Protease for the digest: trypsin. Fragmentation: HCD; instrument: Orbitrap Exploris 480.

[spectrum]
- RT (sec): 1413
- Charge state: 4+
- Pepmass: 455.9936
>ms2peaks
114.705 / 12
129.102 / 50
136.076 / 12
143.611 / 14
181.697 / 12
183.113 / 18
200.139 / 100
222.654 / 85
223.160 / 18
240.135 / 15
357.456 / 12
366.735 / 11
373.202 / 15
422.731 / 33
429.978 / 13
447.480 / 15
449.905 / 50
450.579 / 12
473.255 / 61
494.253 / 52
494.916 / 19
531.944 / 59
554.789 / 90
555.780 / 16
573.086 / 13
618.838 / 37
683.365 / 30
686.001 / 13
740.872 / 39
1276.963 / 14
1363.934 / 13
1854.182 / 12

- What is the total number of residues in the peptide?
  Peptide length = 15 residues.

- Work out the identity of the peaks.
  222.654	y3++
373.202	y6++
422.731	y7++
473.255	y8++
554.789	y9++
618.838	y10++
683.365	y11++
740.872	y12++
494.253	y12+++
531.944	y13+++
200.139	a2
136.076	Imm-Y

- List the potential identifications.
  NILDEKYTVEGDLRR 99%

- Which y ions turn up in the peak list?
  y3, y6, y7, y8, y9, y10, y11, y12 and y13.

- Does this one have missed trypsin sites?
  2 in total, after K6 and R14.